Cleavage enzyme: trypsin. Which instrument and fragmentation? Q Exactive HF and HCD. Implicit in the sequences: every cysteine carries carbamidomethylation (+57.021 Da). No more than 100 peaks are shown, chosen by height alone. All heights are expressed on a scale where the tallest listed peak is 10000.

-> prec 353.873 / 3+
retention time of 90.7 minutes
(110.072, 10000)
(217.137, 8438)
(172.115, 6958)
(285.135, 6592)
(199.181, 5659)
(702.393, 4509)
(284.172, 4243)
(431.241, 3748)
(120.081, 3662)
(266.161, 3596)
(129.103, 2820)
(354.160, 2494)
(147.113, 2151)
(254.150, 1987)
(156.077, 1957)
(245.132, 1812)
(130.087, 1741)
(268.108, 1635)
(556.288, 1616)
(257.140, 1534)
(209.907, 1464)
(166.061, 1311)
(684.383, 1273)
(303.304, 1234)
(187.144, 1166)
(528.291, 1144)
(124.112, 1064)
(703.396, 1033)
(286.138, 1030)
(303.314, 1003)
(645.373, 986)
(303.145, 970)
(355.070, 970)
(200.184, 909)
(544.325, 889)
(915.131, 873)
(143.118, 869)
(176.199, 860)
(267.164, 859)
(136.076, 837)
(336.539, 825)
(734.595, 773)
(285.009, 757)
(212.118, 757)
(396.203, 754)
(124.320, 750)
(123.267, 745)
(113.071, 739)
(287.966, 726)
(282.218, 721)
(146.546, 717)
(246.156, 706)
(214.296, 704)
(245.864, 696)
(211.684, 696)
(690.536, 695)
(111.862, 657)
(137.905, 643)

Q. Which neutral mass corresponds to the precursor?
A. Result 1058.597 Da; calc: (m/z − 1.00728) × 3.

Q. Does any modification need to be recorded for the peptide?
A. None.

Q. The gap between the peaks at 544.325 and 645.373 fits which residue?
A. A residue mass of 101.048, that of threonine (T), matches the observed gap of 101.048.

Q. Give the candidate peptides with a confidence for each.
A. MLIGTIFHK
Assignment confidence: 0.99

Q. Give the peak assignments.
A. 147.113: y1 +K, 284.172: y2 +H, 431.241: y3 +F, 544.325: y4 +I, 645.373: y5 +T, 702.393: y6 +G, 245.132: b2 +ML, 129.103: y1-18, 130.087: y1-17, 266.161: y2-18, 684.383: y6-18, 217.137: a2, 257.140: internal-FH-28, 285.135: internal-FH, 110.072: imm. H, 120.081: imm. F, 267.164: y2-18 iso1, 286.138: internal-FH iso1, 703.396: y6 iso1

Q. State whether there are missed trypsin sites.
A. No.

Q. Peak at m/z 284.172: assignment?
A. The ion y2 accounts for m/z 284.172: the last 2 residues (HK), charge 1+.

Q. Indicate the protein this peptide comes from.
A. Serum paraoxonase/lactonase 3 (Pon3, Q62087), residues 340 to 348.